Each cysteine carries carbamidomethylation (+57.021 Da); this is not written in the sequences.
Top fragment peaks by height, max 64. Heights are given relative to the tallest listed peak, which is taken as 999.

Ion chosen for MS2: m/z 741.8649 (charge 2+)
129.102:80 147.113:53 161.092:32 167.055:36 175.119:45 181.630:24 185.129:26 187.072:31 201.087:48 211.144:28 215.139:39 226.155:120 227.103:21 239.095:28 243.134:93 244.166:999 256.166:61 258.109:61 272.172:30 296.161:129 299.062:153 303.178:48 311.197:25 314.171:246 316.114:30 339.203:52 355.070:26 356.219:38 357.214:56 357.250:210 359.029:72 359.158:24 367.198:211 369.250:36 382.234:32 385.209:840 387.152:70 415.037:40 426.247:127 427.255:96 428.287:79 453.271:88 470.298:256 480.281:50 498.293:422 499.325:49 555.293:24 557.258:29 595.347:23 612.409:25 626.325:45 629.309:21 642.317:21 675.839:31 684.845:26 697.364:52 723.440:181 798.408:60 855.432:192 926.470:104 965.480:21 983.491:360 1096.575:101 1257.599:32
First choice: ADAELGAGTAAEPGPR (0.99)
Formula: C61H99N19O24
Calculated monoisotopic mass: 1481.7110 Da
Matched intensity: 27%
Bond coverage: 13 of 15
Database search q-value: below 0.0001
Protein match: Exosome complex component RRP46 (Exosc5, A0A8C2MBR6)
Residues: 7-22
Order not shown by the fragments: A1-D2, P13-G14
Labelled peaks: 175.119 -> y1; 187.072 -> b2; 258.109 -> b3; 272.172 -> y2; 296.161 -> int(AEL-H2O); 314.171 -> int(AEL); 316.114 -> int(DAE); 359.158 -> a4; 387.152 -> b4; 426.247 -> y4; 555.293 -> y5; 557.258 -> b6; 626.325 -> y6; 697.364 -> y7; 798.408 -> y8; 855.432 -> y9; 926.470 -> y10; 965.480 -> y11-H2O; 983.491 -> y11; 1096.575 -> y12

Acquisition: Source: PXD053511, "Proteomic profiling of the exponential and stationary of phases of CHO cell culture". Species sampled: Cricetulus griseus. Conditions of this sample: strain: CHO-K1GS (non-antibody producing); material: cell pellet; medium: CD FortiCHO with 4 mM L-glutamine; treatment: cycloheximide before harvest; dose: 100 µg/ml for 5 min; time: 96 h (exponential phase). The proteins underwent trypsin digestion. Which instrument and fragmentation? Orbitrap Eclipse and HCD.